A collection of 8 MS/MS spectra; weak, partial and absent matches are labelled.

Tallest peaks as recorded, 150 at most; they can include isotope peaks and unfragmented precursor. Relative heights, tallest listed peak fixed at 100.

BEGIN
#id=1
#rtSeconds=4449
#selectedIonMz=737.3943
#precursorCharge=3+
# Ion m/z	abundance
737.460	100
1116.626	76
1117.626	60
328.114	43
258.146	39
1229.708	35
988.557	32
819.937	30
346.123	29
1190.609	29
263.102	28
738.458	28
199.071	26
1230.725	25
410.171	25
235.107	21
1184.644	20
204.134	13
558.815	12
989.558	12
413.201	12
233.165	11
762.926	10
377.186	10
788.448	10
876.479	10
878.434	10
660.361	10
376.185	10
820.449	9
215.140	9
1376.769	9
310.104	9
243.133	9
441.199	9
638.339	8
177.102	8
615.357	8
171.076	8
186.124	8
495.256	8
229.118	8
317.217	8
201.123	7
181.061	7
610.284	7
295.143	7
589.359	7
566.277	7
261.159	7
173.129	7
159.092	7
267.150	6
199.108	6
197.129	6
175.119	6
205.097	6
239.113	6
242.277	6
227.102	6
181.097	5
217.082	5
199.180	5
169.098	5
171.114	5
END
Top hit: no reliable match

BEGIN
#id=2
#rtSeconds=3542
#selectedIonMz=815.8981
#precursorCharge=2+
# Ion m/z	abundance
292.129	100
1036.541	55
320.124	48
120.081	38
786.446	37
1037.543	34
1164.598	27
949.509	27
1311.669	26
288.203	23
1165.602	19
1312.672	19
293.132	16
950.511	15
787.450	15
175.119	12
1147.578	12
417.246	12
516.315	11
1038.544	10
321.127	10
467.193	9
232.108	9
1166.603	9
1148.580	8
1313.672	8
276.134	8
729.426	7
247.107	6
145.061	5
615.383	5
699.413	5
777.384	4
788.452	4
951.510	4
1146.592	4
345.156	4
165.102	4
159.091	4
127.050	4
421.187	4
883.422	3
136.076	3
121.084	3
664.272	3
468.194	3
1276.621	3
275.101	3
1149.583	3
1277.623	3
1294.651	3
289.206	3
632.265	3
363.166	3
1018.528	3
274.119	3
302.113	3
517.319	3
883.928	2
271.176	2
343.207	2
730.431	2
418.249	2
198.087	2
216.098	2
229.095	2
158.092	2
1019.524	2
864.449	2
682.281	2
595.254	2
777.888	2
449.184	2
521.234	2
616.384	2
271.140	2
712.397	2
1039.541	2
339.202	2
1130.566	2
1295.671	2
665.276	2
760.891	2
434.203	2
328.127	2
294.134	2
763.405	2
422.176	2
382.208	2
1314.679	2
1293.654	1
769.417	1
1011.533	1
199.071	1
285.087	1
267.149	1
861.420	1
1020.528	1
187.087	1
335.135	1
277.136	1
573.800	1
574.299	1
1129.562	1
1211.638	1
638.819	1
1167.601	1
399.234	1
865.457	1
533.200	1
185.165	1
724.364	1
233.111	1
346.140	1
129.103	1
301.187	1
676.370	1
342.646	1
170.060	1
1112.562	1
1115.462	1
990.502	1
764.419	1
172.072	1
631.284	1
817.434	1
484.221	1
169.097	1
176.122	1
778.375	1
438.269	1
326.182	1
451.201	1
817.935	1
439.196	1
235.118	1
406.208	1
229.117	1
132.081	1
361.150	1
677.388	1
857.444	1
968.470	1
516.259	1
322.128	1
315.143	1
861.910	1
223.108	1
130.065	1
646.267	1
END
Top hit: [+57.0215]-DFFQSYGNVVELR - 0.50 or D[+57.0215]FFQSYGNVVELR - 0.20
Annotated peaks for the leading candidate:
  175.12 y1
  288.20 y2
  417.25 y3
  516.32 y4
  615.38 y5
  729.43 y6
  786.45 y7
  949.51 y8
  1036.54 y9
  1164.60 y10
  1311.67 y11
  320.12 b2
  467.19 b3
  595.25 b4
  682.28 b5
  158.09 y1-NH3
  271.18 y2-NH3
  399.23 y3-H2O
  712.40 y6-NH3
  769.42 y7-NH3
  1018.53 y9-H2O
  1146.59 y10-H2O
  1147.58 y10-NH3
  573.80 y10-H2O^2+
  1293.65 y11-H2O
  1294.65 y11-NH3
  302.11 b2-H2O
  449.18 b3-H2O
  664.27 b5-H2O
  145.06 a1
  292.13 a2
  439.20 a3
  172.07 int(GN)
  198.09 int(QS-H2O)
  216.10 int(QS)
  229.12 int(VE)
  271.14 int(GNV)
  276.13 int(FQ)
  335.14 int(YGN)
  345.16 int(FQS-H2O)
  363.17 int(FQS)
  434.20 int(YGNV)
  120.08 imm F
  136.08 imm Y
  121.08 imm F isotope
  176.12 y1 isotope
  277.14 int(FQ) isotope
  289.21 y2 isotope
  293.13 a2 isotope
  294.13 a2 2nd isotope
  321.13 b2 isotope
  322.13 b2 2nd isotope
  418.25 y3 isotope
  468.19 b3 isotope
  517.32 y4 isotope
  574.30 y10-H2O^2+ isotope
  616.38 y5 isotope
  665.28 b5-H2O isotope
  730.43 y6 isotope
  787.45 y7 isotope
  788.45 y7 2nd isotope
  950.51 y8 isotope
  951.51 y8 2nd isotope
  1019.52 y9-H2O isotope
  1020.53 y9-H2O 2nd isotope
  1037.54 y9 isotope
  1038.54 y9 2nd isotope
  1039.54 y9 3rd isotope
  1148.58 y10-NH3 isotope
  1149.58 y10-NH3 2nd isotope
  1165.60 y10 isotope
  1166.60 y10 2nd isotope
  1167.60 y10 3rd isotope
  1312.67 y11 isotope
  1313.67 y11 2nd isotope
  1314.68 y11 3rd isotope

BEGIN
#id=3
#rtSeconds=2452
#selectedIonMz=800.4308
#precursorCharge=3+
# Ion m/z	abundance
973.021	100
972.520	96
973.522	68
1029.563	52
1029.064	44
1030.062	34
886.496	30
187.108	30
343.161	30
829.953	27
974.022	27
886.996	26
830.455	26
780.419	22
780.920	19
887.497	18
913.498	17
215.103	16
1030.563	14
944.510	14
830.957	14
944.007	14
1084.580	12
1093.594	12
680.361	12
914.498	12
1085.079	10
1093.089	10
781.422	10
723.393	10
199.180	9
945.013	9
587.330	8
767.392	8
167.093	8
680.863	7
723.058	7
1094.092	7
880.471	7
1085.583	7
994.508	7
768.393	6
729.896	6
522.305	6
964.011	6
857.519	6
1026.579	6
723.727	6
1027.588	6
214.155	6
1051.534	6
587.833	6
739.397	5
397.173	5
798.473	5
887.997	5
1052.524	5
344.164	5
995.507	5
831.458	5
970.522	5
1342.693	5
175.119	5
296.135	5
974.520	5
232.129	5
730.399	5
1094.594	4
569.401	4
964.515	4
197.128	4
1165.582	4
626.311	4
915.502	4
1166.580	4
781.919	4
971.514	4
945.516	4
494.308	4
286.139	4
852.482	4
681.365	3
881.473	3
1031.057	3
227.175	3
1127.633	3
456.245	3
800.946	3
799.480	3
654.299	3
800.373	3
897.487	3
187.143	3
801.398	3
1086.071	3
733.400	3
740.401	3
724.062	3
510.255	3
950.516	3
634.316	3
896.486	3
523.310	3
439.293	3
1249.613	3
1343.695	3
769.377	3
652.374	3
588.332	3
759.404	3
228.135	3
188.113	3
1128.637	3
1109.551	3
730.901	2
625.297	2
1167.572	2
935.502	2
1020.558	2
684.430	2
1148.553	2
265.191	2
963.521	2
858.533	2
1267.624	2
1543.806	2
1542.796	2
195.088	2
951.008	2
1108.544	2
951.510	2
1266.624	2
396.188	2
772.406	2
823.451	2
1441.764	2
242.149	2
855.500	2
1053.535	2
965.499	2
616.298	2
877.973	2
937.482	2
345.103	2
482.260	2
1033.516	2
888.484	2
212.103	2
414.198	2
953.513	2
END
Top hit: DVQIGDIVTVGEC[+57.0215]RPLSK[+57.0215]TVR - 0.65
Annotated peaks:
  175.12 y1
  857.52 y7
  587.33 y9^2+
  680.36 y11^2+
  729.90 y12^2+
  780.42 y13^2+
  829.95 y14^2+
  886.50 y15^2+
  944.01 y16^2+
  972.52 y17^2+
  1029.06 y18^2+
  1093.09 y19^2+
  215.10 b2
  343.16 b3
  456.25 b4
  1342.69 y11-NH3
  1441.76 y12-NH3
  1542.80 y13-NH3
  935.50 y16-NH3^2+
  963.52 y17-H2O^2+
  964.01 y17-NH3^2+
  1020.56 y18-NH3^2+
  1084.58 y19-NH3^2+
  187.11 a2
  214.16 int(QI-CO)
  228.14 int(VQ)
  242.15 int(QI)
  286.14 int(IGD)
  414.20 int(QIGD)
  188.11 a2 isotope
  344.16 b3 isotope
  587.83 y9^2+ isotope
  588.33 y9^2+ 2nd isotope
  680.86 y11^2+ isotope
  681.37 y11^2+ 2nd isotope
  730.40 y12^2+ isotope
  730.90 y12^2+ 2nd isotope
  780.92 y13^2+ isotope
  781.42 y13^2+ 2nd isotope
  781.92 y13^2+ 3rd isotope
  830.46 y14^2+ isotope
  830.96 y14^2+ 2nd isotope
  831.46 y14^2+ 3rd isotope
  887.00 y15^2+ isotope
  887.50 y15^2+ 2nd isotope
  888.00 y15^2+ 3rd isotope
  944.51 y16^2+ isotope
  945.01 y16^2+ 2nd isotope
  945.52 y16^2+ 3rd isotope
  964.52 y17-NH3^2+ isotope
  973.02 y17^2+ isotope
  973.52 y17^2+ 2nd isotope
  974.02 y17^2+ 3rd isotope
  1029.56 y18^2+ isotope
  1030.06 y18^2+ 2nd isotope
  1030.56 y18^2+ 3rd isotope
  1085.08 y19-NH3^2+ isotope
  1085.58 y19-NH3^2+ 2nd isotope
  1093.59 y19^2+ isotope
  1094.09 y19^2+ 2nd isotope
  1094.59 y19^2+ 3rd isotope
  1343.70 y11-NH3 isotope
  1543.81 y13-NH3 isotope

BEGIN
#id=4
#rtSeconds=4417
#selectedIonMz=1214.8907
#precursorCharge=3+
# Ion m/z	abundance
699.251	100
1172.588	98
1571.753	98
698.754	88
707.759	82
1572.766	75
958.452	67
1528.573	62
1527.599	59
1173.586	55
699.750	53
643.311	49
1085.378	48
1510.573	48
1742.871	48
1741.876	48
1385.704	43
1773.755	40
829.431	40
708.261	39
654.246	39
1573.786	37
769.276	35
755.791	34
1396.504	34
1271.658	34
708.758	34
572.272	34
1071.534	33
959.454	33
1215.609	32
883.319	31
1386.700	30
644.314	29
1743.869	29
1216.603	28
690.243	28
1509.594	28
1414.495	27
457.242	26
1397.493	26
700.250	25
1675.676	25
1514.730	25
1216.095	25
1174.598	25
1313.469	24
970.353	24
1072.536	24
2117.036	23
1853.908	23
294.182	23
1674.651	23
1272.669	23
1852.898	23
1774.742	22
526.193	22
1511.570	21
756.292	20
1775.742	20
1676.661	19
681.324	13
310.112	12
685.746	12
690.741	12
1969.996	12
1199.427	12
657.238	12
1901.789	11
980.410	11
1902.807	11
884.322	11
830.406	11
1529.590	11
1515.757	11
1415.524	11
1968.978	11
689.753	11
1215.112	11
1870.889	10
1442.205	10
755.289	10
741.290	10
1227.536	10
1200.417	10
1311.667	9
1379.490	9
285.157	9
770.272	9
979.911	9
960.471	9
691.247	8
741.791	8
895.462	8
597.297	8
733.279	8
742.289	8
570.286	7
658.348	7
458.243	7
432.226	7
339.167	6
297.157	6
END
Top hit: H[+57.0215]DSEQDNSDNNTIFVQGLGENVTIESVADYFK - 0.45 or HD[+57.0215]SEQDNSDNNTIFVQGLGENVTIESVADYFK - 0.20 or [+57.0215]-HDSEQDNSDNNTIFVQGLGENVTIESVADYFK - 0.10
Annotated peaks for the leading candidate:
  294.18 y2
  457.24 y3
  572.27 y4
  643.31 y5
  958.45 y8
  1071.53 y9
  1172.59 y10
  1271.66 y11
  1385.70 y12
  1514.73 y13
  1571.75 y14
  1741.88 y16
  1968.98 y18
  310.11 b2
  526.19 b4
  654.25 b5
  769.28 b6
  883.32 b7
  970.35 b8
  1085.38 b9
  1199.43 b10
  1313.47 b11
  657.24 b11^2+
  1414.50 b12
  707.76 b12^2+
  1527.60 b13
  1674.65 b14
  1773.76 b15
  1901.79 b16
  979.91 b17^2+
  1852.90 y17-NH3
  1396.50 b12-H2O
  698.75 b12-H2O^2+
  699.25 b12-NH3^2+
  1509.59 b13-H2O
  1510.57 b13-NH3
  755.29 b13-H2O^2+
  755.79 b13-NH3^2+
  1227.54 b22-NH3^2+
  285.16 int(VQG)
  432.23 int(FVQG)
  458.24 y3 isotope
  644.31 y5 isotope
  699.75 b12-NH3^2+ isotope
  700.25 b12-NH3^2+ 2nd isotope
  708.26 b12^2+ isotope
  708.76 b12^2+ 2nd isotope
  756.29 b13-NH3^2+ isotope
  884.32 b7 isotope
  959.45 y8 isotope
  980.41 b17^2+ isotope
  1072.54 y9 isotope
  1173.59 y10 isotope
  1174.60 y10 2nd isotope
  1272.67 y11 isotope
  1386.70 y12 isotope
  1511.57 b13-NH3 isotope
  1572.77 y14 isotope
  1742.87 y16 isotope
  1743.87 y16 2nd isotope
  1853.91 y17-NH3 isotope
  1902.81 b16 isotope
  1970.00 y18 isotope

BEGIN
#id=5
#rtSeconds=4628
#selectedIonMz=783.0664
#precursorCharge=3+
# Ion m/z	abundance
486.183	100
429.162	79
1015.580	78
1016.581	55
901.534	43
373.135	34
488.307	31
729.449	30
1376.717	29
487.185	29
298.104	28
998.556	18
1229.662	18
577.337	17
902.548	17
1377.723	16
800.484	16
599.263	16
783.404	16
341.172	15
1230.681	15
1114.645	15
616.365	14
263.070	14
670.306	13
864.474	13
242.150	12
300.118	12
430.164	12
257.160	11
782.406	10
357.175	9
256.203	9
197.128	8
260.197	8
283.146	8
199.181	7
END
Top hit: MAEEGIAAGGVMDVNTALQEVLK selected as M+1 - 0.90
Intensity explained: 40%
Bond coverage: 9 of 22
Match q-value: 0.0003
From protein: Small ribosomal subunit protein eS12 (RPS12, P25398)
Annotated peaks:
  260.20 y2
  488.31 y4
  616.37 y5
  729.45 y6
  800.48 y7
  901.53 y8
  1015.58 y9
  1114.65 y10
  1229.66 y11
  998.56 y9-NH3
  242.15 int(GIA)
  357.18 int(QEV)
  1016.58 y9 isotope

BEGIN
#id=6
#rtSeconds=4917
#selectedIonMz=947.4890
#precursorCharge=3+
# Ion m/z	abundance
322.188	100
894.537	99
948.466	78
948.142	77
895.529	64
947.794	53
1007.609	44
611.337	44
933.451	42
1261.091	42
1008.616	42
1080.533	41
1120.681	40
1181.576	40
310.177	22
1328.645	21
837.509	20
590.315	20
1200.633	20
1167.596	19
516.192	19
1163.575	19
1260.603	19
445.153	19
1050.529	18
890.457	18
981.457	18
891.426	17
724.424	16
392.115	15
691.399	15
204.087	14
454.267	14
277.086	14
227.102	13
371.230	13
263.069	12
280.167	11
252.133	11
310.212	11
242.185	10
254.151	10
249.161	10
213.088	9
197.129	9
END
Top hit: GVLGTEAHSEVTFDM[+15.9949]EILGIISTIYK selected as M+1 - 0.90
Intensity explained: 40%
Bond coverage: 11 of 25
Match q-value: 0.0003
From protein: General transcription factor 3C polypeptide 5 (GTF3C5, Q9Y5Q8)
Annotated peaks:
  310.18 y2
  611.34 y5
  724.42 y6
  837.51 y7
  894.54 y8
  1007.61 y9
  1120.68 y10
  981.46 b10
  1080.53 b11
  1181.58 b12
  1328.65 b13
  1163.58 b12-H2O
  242.19 a3
  263.07 int(DM[+15.9949])
  277.09 int(M[+15.9949]E)
  371.23 int(VLGT)
  1008.62 y9 isotope

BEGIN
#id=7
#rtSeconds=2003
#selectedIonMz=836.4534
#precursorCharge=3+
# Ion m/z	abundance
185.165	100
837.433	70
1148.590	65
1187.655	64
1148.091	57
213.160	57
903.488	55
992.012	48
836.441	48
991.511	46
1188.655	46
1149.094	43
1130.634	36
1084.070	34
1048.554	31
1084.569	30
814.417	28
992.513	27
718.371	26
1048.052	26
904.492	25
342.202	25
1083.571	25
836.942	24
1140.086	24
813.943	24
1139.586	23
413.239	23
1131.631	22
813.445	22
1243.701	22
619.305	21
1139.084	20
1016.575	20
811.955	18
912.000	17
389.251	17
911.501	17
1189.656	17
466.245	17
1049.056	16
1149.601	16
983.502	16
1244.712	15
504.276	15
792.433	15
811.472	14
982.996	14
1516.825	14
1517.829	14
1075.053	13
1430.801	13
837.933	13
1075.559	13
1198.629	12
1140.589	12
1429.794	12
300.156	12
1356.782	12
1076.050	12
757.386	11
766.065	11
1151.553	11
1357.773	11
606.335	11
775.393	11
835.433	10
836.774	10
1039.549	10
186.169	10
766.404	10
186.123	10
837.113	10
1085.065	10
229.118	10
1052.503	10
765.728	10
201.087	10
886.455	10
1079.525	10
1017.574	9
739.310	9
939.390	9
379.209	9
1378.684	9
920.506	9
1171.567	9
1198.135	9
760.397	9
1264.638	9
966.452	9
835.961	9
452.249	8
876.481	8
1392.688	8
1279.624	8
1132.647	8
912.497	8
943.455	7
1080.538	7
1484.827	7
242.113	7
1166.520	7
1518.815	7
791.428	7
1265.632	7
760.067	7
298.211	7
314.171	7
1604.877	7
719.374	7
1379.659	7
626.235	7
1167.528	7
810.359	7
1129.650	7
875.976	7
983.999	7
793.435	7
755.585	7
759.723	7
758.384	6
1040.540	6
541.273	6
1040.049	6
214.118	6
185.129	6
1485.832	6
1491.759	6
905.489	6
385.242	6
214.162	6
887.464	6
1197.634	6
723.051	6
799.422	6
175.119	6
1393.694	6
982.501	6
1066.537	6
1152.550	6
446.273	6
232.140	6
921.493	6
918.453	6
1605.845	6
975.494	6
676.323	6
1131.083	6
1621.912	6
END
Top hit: LVEALC[+57.0215]AEHQINLIK[+57.0215]VDDNKK - 0.70 or LVEALC[+57.0215]AEHQINLIKVD[+57.0215]DNKK - 0.05
Annotated peaks for the leading candidate:
  389.25 y3
  504.28 y4
  619.31 y5
  718.37 y6
  903.49 y7
  452.25 y7^2+
  1016.58 y8
  1129.65 y9
  1243.70 y10
  1356.78 y11
  1621.91 y13
  875.98 y14^2+
  911.50 y15^2+
  991.51 y16^2+
  1048.05 y17^2+
  1083.57 y18^2+
  1148.09 y19^2+
  765.73 y19^3+
  1197.63 y20^2+
  213.16 b2
  342.20 b3
  413.24 b4
  757.39 b7
  1151.55 b10
  1264.64 b11
  1378.68 b12
  1491.76 b13
  886.46 y7-NH3
  982.50 y16-H2O^2+
  983.00 y16-NH3^2+
  1039.55 y17-NH3^2+
  1075.05 y18-NH3^2+
  1139.08 y19-H2O^2+
  185.17 a2
  385.24 a4
  185.13 int(AL)
  201.09 int(EA)
  229.12 int(VE)
  300.16 int(VEA)
  314.17 int(EAL)
  379.21 int(HQI)
  186.17 a2 isotope
  214.16 b2 isotope
  719.37 y6 isotope
  758.38 b7 isotope
  766.07 y19^3+ isotope
  766.40 y19^3+ 2nd isotope
  876.48 y14^2+ isotope
  887.46 y7-NH3 isotope
  904.49 y7 isotope
  905.49 y7 2nd isotope
  912.00 y15^2+ isotope
  912.50 y15^2+ 2nd isotope
  983.50 y16-NH3^2+ isotope
  984.00 y16-NH3^2+ 2nd isotope
  992.01 y16^2+ isotope
  992.51 y16^2+ 2nd isotope
  1017.57 y8 isotope
  1040.05 y17-NH3^2+ isotope
  1048.55 y17^2+ isotope
  1049.06 y17^2+ 2nd isotope
  1075.56 y18-NH3^2+ isotope
  1084.07 y18^2+ isotope
  1084.57 y18^2+ 2nd isotope
  1085.07 y18^2+ 3rd isotope
  1139.59 y19-H2O^2+ isotope
  1140.09 y19-H2O^2+ 2nd isotope
  1140.59 y19-H2O^2+ 3rd isotope
  1148.59 y19^2+ isotope
  1149.09 y19^2+ 2nd isotope
  1149.60 y19^2+ 3rd isotope
  1152.55 b10 isotope
  1198.14 y20^2+ isotope
  1198.63 y20^2+ 2nd isotope
  1244.71 y10 isotope
  1265.63 b11 isotope
  1357.77 y11 isotope

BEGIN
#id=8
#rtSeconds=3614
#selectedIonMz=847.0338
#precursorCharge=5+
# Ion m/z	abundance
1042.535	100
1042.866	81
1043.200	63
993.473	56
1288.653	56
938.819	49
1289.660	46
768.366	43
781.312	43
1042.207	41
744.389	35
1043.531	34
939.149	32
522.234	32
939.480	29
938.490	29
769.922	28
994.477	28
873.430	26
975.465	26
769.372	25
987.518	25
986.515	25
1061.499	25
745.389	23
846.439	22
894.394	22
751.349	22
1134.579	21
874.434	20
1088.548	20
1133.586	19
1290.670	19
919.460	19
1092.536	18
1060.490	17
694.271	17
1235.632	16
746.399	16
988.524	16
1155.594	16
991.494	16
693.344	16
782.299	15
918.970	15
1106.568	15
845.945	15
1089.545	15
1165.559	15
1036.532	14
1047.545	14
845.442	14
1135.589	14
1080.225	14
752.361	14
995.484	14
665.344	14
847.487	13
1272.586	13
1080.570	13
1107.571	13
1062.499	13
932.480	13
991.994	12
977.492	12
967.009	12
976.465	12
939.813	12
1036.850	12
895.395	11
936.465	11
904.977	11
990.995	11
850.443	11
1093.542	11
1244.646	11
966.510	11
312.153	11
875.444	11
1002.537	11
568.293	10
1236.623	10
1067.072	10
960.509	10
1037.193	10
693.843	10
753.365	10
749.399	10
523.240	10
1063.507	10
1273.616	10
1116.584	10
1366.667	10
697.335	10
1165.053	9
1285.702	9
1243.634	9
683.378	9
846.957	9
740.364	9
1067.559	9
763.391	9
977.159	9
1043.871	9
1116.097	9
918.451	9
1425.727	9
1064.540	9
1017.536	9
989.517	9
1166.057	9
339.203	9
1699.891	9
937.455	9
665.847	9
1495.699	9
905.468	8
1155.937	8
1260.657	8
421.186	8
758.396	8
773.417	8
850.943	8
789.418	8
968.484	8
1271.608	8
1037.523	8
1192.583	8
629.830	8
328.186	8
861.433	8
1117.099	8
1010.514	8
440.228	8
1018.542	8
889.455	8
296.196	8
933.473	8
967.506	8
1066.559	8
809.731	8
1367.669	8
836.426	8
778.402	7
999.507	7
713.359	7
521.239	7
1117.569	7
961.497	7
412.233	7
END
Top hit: GPVWQEAPQLPVDPHRDTILNAIEQHPVVVISGDTGC[+57.0215]GK selected as M+1 - 0.80 or GPVWQEAPQLPVDPHRDTILN[+0.9840]AIEQHPVVVISGDTGC[+57.0215]GK - 0.10
From protein: ATP-dependent RNA helicase DHX30 (DHX30, Q7L2E3)
Annotated peaks for the leading candidate:
  421.19 y4
  522.23 y5
  694.27 y7
  781.31 y8
  894.39 y9
  1092.54 y11
  1288.65 y13
  1425.73 y14
  713.36 y14^2+
  991.00 y19^2+
  1047.55 y20^2+
  938.49 y26^3+
  1042.21 y29^3+
  440.23 b4
  568.29 b5
  697.34 b6
  768.37 b7
  993.47 b9
  1106.57 b10
  1271.61 y13-NH3
  889.46 y17-H2O^2+
  751.35 b7-NH3
  975.47 b9-H2O
  1088.55 b10-H2O
  1116.58 b20-H2O^2+
  412.23 a4
  296.20 int(PVV)
  312.15 int(PVD)
  339.20 int(PQL)
  523.24 y5 isotope
  769.37 b7 isotope
  895.40 y9 isotope
  938.82 y26^3+ isotope
  939.15 y26^3+ 2nd isotope
  939.48 y26^3+ 3rd isotope
  976.47 b9-H2O isotope
  991.49 y19^2+ isotope
  991.99 y19^2+ 2nd isotope
  994.48 b9 isotope
  995.48 b9 2nd isotope
  1042.54 y29^3+ isotope
  1042.87 y29^3+ 2nd isotope
  1043.20 y29^3+ 3rd isotope
  1089.55 b10-H2O isotope
  1093.54 y11 isotope
  1107.57 b10 isotope
  1289.66 y13 isotope
  1290.67 y13 2nd isotope

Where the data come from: Sample organism: Homo sapiens. Conditions of this sample: strain: HEK293T; material: cells; treatment: paclitaxel (mitotic arrest); time: mitosis; medium: DMEM with 10% fetal bovine serum; extract: anti-FLAG immunoprecipitation, in-gel digest. Protease for the digest: trypsin. The spectra come from Q Exactive HF, and fragmentation was by HCD.